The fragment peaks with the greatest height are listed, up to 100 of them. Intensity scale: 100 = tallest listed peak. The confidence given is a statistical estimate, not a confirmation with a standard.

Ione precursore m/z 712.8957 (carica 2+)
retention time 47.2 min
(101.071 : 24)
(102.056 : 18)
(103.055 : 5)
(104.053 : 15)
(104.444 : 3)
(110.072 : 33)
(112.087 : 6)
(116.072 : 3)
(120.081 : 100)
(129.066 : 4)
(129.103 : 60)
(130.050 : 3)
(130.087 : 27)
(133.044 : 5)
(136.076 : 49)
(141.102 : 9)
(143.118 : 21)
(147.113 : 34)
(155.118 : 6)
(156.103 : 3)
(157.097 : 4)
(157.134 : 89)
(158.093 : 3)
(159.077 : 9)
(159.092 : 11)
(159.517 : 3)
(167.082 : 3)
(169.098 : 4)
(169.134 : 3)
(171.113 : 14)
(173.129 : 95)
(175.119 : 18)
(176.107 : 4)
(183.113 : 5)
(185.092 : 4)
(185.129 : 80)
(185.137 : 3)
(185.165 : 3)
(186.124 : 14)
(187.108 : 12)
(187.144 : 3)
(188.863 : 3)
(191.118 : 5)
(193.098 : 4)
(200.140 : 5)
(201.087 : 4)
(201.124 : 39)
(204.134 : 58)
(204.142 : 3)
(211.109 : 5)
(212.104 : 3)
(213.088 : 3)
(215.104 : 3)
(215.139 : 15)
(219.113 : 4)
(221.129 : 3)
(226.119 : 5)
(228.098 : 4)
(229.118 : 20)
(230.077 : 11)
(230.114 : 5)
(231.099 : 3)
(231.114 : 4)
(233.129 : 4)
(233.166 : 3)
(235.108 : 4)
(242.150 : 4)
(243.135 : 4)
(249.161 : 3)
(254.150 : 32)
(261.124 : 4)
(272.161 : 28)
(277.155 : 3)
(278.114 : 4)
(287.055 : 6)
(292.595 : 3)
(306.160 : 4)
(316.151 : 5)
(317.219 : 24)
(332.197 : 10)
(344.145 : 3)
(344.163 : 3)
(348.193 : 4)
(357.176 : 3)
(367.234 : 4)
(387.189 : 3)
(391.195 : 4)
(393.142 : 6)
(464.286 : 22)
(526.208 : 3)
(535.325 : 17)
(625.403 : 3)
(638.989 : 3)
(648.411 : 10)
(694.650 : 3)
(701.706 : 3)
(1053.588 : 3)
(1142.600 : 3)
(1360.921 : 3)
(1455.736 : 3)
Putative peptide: LASLDNYIAFLGK (confident, 99%)
Mods: none | Elemental formula: C67H105N15O19 | Monoisotopic mass: 1423.7711 Da | Precursor mass error: +4.0 ppm | Explained intensity: 73% | Bonds covered: 8 of 12 | Neutral mass: 1423.777 Da | Residues the ladder does not order: L1-A2, L4-Y7
Peak assignments: 147.113: y(1) +K, 204.134: y(2) +G, 317.219: y(3) +L, 464.286: y(4) +F, 535.325: y(5) +A, 648.411: y(6) +I, 185.129: b(2) +LA, 272.161: b(3) +S, 129.103: y(1)-H2O, 130.087: y(1)-NH3, 186.124: y(2)-H2O, 187.108: y(2)-NH3, 254.150: b(3)-H2O, 367.234: b(4)-H2O, 157.134: a(2), 143.118: int. LG-CO, 159.077: int. AS, 171.113: int. LG, 173.129: int. SL-CO, 183.113: int. SL-H2O, 191.118: int. AF-CO, 201.124: int. SL, 219.113: int. AF, 229.118: int. LD, 230.077: int. DN, 249.161: int. YI-CO, 277.155: int. YI, 278.114: int. NY, 316.151: int. SLD, 332.197: int. IAF, 348.193: int. YIA, 387.189: int. ASLD, 391.195: int. NYI, 393.142: int. DNY, 120.081: imm(F), 136.076: imm(Y)

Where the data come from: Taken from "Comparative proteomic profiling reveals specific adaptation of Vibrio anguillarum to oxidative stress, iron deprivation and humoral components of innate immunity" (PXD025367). Sample organism: Vibrio anguillarum. The study examines how the fish pathogen Vibrio anguillarum adapts its proteome to conditions mimicking vibriosis: growth phase, oxidative stress, iron limitation and exposure to salmon serum (complement). Cell pellets and secretomes were profiled by label-free proteomics. Enzymatic digestion was performed using trypsin. Mass spectrometer Q Exactive, fragmentation HCD.